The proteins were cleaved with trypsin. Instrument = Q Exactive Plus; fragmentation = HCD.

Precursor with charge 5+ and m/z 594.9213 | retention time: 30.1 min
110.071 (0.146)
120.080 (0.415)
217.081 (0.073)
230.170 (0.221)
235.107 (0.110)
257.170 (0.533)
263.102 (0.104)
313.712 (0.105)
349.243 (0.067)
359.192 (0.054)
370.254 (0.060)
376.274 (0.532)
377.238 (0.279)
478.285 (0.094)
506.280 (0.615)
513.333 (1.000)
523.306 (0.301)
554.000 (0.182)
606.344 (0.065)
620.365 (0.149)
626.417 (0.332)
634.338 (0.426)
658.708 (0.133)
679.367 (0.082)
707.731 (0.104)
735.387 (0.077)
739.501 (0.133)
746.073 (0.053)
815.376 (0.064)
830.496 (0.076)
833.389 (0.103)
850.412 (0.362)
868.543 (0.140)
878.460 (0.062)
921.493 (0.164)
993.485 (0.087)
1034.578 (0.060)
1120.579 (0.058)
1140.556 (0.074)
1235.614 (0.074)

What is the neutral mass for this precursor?
Taking the proton mass 1.00728 off the m/z and then multiplying by 5 gives 2969.570 Da.

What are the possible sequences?
[TMT6plex]-FEQTDFDAQPRPWAAIELIHK[TMT6plex] (very strong)

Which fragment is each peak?
* 110.071 = H immonium
* 120.080 = F immonium
* 217.081 = internal TD
* 230.170 = whole tag
* 235.107 = internal DF-CO
* 257.170 = y2++
* 263.102 = internal DF
* 313.712 = y3++
* 349.243 = a1+
* 370.254 = y4++
* 376.274 = y1+
* 377.238 = b1+
* 478.285 = a2+
* 506.280 = b2+
* 513.333 = y2+
* 554.000 = y12+++
* 606.344 = a3+
* 620.365 = y14+++
* 626.417 = y3+
* 634.338 = b3+
* 658.708 = y15+++
* 679.367 = internal PRPWAA
* 707.731 = y16+++
* 735.387 = b4+
* 739.501 = y4+
* 746.073 = y17+++
* 830.496 = y12++
* 833.389 = b5-NH3+
* 850.412 = b5+
* 868.543 = y5+

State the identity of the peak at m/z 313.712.
The ion observed at m/z 313.712 is y3++. It represents the last 3 residues (IHK), charge 2+.

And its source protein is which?
NADH-ubiquinone oxidoreductase-like protein (CTHT_0026400, G0S6J1, Chaetomium thermophilum), residues 84 to 104.